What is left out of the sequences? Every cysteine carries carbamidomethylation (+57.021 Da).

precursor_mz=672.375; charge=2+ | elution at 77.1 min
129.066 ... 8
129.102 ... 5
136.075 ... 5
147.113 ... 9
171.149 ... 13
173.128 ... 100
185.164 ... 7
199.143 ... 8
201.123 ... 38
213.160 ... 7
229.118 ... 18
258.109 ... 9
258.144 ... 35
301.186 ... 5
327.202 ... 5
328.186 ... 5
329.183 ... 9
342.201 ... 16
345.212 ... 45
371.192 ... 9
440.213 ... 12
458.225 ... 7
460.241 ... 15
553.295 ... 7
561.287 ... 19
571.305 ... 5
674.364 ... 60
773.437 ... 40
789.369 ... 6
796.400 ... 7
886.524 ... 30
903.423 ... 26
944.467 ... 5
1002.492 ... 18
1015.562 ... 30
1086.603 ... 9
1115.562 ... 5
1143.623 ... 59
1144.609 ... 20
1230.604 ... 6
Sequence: SLGAELVLTDPTK [secure]
Elemental formula: C59H102N14O21 | Calculated mass: 1342.7344 Da | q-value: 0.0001 | Protein match: Tryptophan synthase beta chain-like PALP domain-containing protein (AXG93_2543s1100, A0A176VML6) | Protein positions: 170-182 | Protein's organism: Marchantia polymorpha | Neutral mass: 1342.735 Da | Residues whose order the peaks leave open: S1-L2, P11-T12
Fragment annotation:
int(GA): 129.07
y1-H2O+: 129.10
y1+: 147.11
a2+: 173.13
int(LV-CO): 185.16
b2+: 201.12
int(LV): 213.16
int(GAE): 258.11
b3+: 258.14
a4+: 301.19
y3-H2O+: 327.20
y3-NH3+: 328.19
b4+: 329.18
y3+: 345.21
int(LGAE): 371.19
b5-H2O+: 440.21
b5+: 458.23
y4+: 460.24
b6-H2O+: 553.30
y5+: 561.29
b6+: 571.31
y6+: 674.36
y7+: 773.44
y8+: 886.52
y9+: 1015.56
y10+: 1086.60
y11+: 1143.62
Probable co-eluting peptide: IDIVNDPMEAVK [z=2] - b2+ 229.12, b3+ 342.20, y8+ 903.42, y9+ 1002.49, y11+ 1230.60

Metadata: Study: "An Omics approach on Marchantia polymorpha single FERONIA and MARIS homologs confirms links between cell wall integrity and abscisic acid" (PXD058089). Material from Marchantia polymorpha was analysed. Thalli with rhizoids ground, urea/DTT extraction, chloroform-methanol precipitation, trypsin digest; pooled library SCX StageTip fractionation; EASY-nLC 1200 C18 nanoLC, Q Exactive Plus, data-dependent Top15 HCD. Conditions of this sample: run type: fraction series; material: thallus with rhizoids; pooled conditions: Tak-1, Tak-2, Mpfer-1, Mpmri-1; extract: strong cation exchange fractionation; fraction: SCX fraction 5. Digestion enzyme: trypsin. The instrument in this experiment was Q Exactive Plus; ions were fragmented by HCD.